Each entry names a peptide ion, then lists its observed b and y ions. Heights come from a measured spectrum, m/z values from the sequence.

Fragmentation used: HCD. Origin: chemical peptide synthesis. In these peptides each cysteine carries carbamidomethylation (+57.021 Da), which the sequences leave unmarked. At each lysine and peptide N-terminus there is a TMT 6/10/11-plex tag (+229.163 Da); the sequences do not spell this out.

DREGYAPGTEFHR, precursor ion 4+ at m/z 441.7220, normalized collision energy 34
(461.235,100) <b6(2+)>, (175.119,94) <y1>,
(538.272,59) <b8(2+)>, (459.246,52) <y3>,
(425.716,49) <b5(2+)>, (312.178,36) <y2>,
(588.289,27) <y4>, (509.761,24) <b7(2+)>,
(344.185,18) <b4(2+)>, (746.358,15) <y6>,
(921.463,15) <b6>, (850.426,14) <b5>,
(588.796,13) <b9(2+)>, (156.593,12) <y2(2+)>,
(230.127,10) <y3(2+)>, (689.337,10) <y5>,
(653.317,5) <b10(2+)>, (251.153,4) <b2(2+)>,
(315.674,4) <b3(2+)>, (345.197,4) <b1>,
(843.411,4) <y7>

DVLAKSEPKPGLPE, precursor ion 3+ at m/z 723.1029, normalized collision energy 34
(245.113,100) <y2>, (601.363,43) <b7(2+)>,
(345.197,33) <b1>, (444.266,16) <b2>,
(493.326,15) <b5(2+)>, (512.271,14) <y5>,
(557.350,13) <b3>, (828.519,13) <b9(2+)>,
(536.842,10) <b6(2+)>, (628.387,8) <b4>,
(869.529,8) <y6>, (966.582,8) <y7>,
(962.098,5) <b12(2+)>, (358.197,4) <y3>,
(905.556,4) <b11(2+)>, (1201.719,4) <b7>,
(649.890,3) <b8(2+)>, (805.980,3) <y11(2+)>,
(862.522,3) <y12(2+)>, (912.056,3) <y13(2+)>,
(770.461,2) <y10(2+)>, (985.645,2) <b5>,
(1182.657,2) <y9>, (148.060,1) <y1>,
(1072.677,1) <b6>

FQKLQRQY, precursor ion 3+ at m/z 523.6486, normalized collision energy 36
(431.781,100) <b3(2+)>, (552.352,95) <b5(2+)>,
(488.323,93) <b4(2+)>, (596.854,36) <y7(2+)>,
(630.403,24) <b6(2+)>, (182.081,21) <y1>,
(377.239,17) <b1>, (505.297,16) <b2>,
(594.299,14) <y4>, (532.824,12) <y6(2+)>,
(466.241,10) <y3>, (310.140,3) <y2>

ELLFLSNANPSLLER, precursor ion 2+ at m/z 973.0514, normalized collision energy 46
(359.213,100) <b1>, (472.297,60) <b2>,
(585.381,45) <b3>, (175.119,33) <y1>,
(732.449,27) <b4>, (714.414,10) <y6>,
(845.533,8) <b5>, (304.162,4) <y2>,
(417.246,4) <y3>, (530.330,4) <y4>,
(932.565,4) <b6>, (1100.569,3) <y10>,
(828.457,2) <y7>, (899.495,2) <y8>,
(1046.608,2) <b7>, (1213.654,2) <y11>,
(1360.722,2) <y12>, (617.362,1) <y5>,
(1013.537,1) <y9>, (1117.646,1) <b8>

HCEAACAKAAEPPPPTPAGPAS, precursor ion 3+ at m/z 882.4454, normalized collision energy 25
(1074.042,100) <b16(2+)>, (829.413,79) <b11(2+)>,
(499.251,71) <y6>, (1186.598,36) <b19(2+)>,
(1158.088,24) <b18(2+)>, (274.140,23) <y3>,
(988.510,20) <y11>, (331.161,18) <y4>,
(877.940,16) <b12(2+)>, (1657.819,12) <b11>,
(926.466,10) <b13(2+)>, (764.892,7) <b10(2+)>,
(794.404,5) <y9>, (891.457,4) <y10>,
(974.992,4) <b14(2+)>, (1060.038,3) <y20(2+)>,
(697.352,2) <y8>, (729.373,2) <b9(2+)>,
(600.299,1) <y7>

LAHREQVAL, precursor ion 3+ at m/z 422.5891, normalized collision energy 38
(482.780,100) <b6(2+)>, (418.751,44) <b5(2+)>,
(132.102,26) <y1>, (532.314,15) <b7(2+)>,
(354.229,13) <b4(2+)>, (414.291,13) <b2>,
(343.254,9) <b1>, (203.139,7) <y2>,
(551.350,5) <b3>, (567.833,3) <b8(2+)>,
(276.179,2) <b3(2+)>, (964.553,1) <b6>

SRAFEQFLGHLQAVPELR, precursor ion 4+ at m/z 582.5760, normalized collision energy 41
(633.346,100) <b9(2+)>, (288.203,41) <y2>,
(514.298,41) <y4>, (548.293,37) <b7(2+)>,
(474.759,29) <b6(2+)>, (604.835,28) <b8(2+)>,
(684.404,27) <y6>, (175.119,21) <y1>,
(701.875,18) <b10(2+)>, (605.335,17) <b14(3+)>,
(812.462,17) <y7>, (468.252,13) <b10(3+)>,
(613.367,10) <y5>, (410.729,9) <b5(2+)>,
(548.633,8) <b12(3+)>, (1265.684,8) <b9>,
(925.547,5) <y8>, (257.653,4) <y4(2+)>,
(505.947,4) <b11(3+)>, (417.246,3) <y3>,
(820.451,3) <b5>, (948.510,3) <b6>,
(1095.578,3) <b7>, (237.155,2) <b2(2+)>,
(572.312,2) <b13(3+)>, (758.417,2) <b11(2+)>,
(1208.662,2) <b8>, (346.208,1) <b4(2+)>,
(822.446,1) <b12(2+)>

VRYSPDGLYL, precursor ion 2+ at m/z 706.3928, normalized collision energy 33
(474.261,100) <b6(2+)>, (559.314,71) <b8(2+)>,
(640.845,68) <b9(2+)>, (295.165,34) <y2>,
(1117.620,28) <b8>, (502.772,23) <b7(2+)>,
(1004.536,11) <b7>, (947.515,7) <b6>,
(735.435,4) <b4>, (132.102,3) <y1>,
(1280.684,3) <b9>, (485.340,2) <b2>,
(677.350,2) <y6>, (1083.547,1) <y9>

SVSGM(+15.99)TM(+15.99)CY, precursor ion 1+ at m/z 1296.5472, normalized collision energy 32
(416.271,100) <b2>, (503.303,89) <b3>,
(560.324,74) <b4>, (317.202,64) <b1>,
(707.360,47) <b5>, (808.407,39) <b6>,
(342.112,20) <y2>, (955.443,11) <b7>,
(489.147,9) <y3>, (590.195,7) <y4>,
(881.284,4) <y7>

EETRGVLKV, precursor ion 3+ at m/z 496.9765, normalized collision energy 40
(501.337,100) <y7(2+)>, (475.344,84) <y2>,
(488.255,84) <b2>, (588.428,68) <y3>,
(359.213,53) <b1>, (373.206,34) <b4(2+)>,
(744.518,33) <y5>, (565.858,21) <y8(2+)>,
(589.303,21) <b3>, (507.793,11) <b7(2+)>,
(118.086,10) <y1>, (687.497,9) <y4>,
(451.251,6) <b6(2+)>, (401.716,5) <b5(2+)>,
(450.813,5) <y6(2+)>, (1014.578,5) <b7>

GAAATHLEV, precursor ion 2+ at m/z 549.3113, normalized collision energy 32
(369.708,100) <b6(2+)>, (490.772,46) <b8(2+)>,
(426.250,34) <b7(2+)>, (601.351,32) <b5>,
(500.303,8) <b4>, (738.410,8) <b6>,
(360.213,2) <y3>, (429.266,2) <b3>,
(497.272,2) <y4>, (247.129,1) <y2>

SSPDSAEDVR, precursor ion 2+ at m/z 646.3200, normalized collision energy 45
(274.187,100) <y2>, (175.119,33) <y1>,
(317.202,13) <b1>, (616.314,12) <b4>,
(404.234,11) <b2>, (676.326,8) <y6>,
(703.346,5) <b5>, (389.214,4) <y3>,
(1018.453,4) <b8>, (774.383,3) <b6>,
(888.406,2) <y8>, (903.426,2) <b7>

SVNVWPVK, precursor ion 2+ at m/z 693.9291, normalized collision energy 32
(572.397,100) <y3>, (629.382,59) <b4>,
(815.461,50) <b5>, (758.476,48) <y4>,
(530.314,37) <b3>, (376.276,35) <y1>,
(317.202,18) <b1>, (416.271,17) <b2>,
(971.588,15) <y6>, (857.545,9) <y5>,
(1011.582,9) <b7>, (1070.656,7) <y7>,
(475.344,4) <y2>, (912.514,3) <b6>

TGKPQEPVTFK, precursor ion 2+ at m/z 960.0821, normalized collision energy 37
(745.497,100) <b3>, (1174.667,94) <y8>,
(820.513,93) <y5>, (376.276,65) <y1>,
(1099.651,50) <b6>, (624.392,30) <y3>,
(523.344,25) <y2>, (970.609,25) <b5>,
(331.218,20) <b1>, (598.856,15) <b7(2+)>,
(794.977,14) <y10(2+)>, (949.556,14) <y6>,
(648.390,13) <b8(2+)>, (1295.772,12) <b8>,
(388.239,11) <b2>, (772.448,11) <b10(2+)>,
(550.329,8) <b6(2+)>